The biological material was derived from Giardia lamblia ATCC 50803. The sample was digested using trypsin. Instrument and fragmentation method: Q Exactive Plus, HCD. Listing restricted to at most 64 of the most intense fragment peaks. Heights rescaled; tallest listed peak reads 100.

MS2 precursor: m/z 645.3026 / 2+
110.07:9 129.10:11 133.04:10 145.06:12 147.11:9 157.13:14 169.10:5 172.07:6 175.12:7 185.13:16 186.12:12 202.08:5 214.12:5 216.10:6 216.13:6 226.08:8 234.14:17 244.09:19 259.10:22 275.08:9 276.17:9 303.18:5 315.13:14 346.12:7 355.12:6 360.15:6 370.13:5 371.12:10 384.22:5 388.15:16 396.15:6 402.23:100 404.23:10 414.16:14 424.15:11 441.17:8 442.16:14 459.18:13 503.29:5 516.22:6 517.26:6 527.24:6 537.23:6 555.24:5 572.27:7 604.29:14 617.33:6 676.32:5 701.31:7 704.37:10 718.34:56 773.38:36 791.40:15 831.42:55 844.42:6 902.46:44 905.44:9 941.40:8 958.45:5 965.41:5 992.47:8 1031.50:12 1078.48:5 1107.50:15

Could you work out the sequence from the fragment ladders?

Precursor m/z = 645.3026, charge = 2+, neutral mass = 1288.591 Da.

y ladder, starting at 19.018 for water plus a proton, read from the C-terminus:
y1 147.11: +128.09 = K
y2 234.14: +87.03 = S
y4 402.23: +168.09 = a gap, perhaps A + P
y5 517.26: +115.03 = D
y6 604.29: +87.03 = S
y7 718.34: +114.05 = N
y8 831.42: +113.08 = L/I
y9 902.46: +71.04 = A
y10 1031.50: +129.04 = E
Subtracting the last y ion from MH+: 258.10 = a mass that would fit E + E

With a proton (1.007) as the starting point, the b ladder from the N-terminus reads:
b2 145.06: +144.05 = a gap, perhaps G + S
b3 259.10: +114.04 = N
b4 388.15: +129.05 = E
b5 459.18: +71.03 = A
b6 572.27: +113.09 = L/I

These singly charged ions give only part of the sequence: [144.05 Da]NEALNSD[168.09 Da]SK. Mass does not tell L from I, so L stands for either.

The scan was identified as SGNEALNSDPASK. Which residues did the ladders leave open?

The gap of 144.05 is SG, calculated 144.053.
The gap of 168.09 is PA, calculated 168.090.
Total: 1288.590 Da calculated, 1288.591 Da from the precursor.

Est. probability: 0.99
What each peak is: 129.10 y1-H2O; 145.06 b2; 147.11 y1; 157.13 AL-CO internal; 169.10 PA internal; 172.07 GN internal; 185.13 AL internal; 202.08 NS internal; 216.10 NE-CO internal; 216.13 y2-H2O; 226.08 NE-H2O internal; 234.14 y2; 244.09 NE internal; 259.10 b3; 315.13 NEA internal; 360.15 a4; 370.13 b4-H2O; 371.12 b4-NH3; 384.22 y4-H2O; 388.15 b4; 402.23 y4; 414.16 NSDP internal; 441.17 b5-H2O; 442.16 b5-NH3; 459.18 b5; 517.26 y5; 555.24 b6-NH3; 572.27 b6; 604.29 y6; 701.31 y7-NH3; 718.34 y7; 831.42 y8; 902.46 y9; 1031.50 y10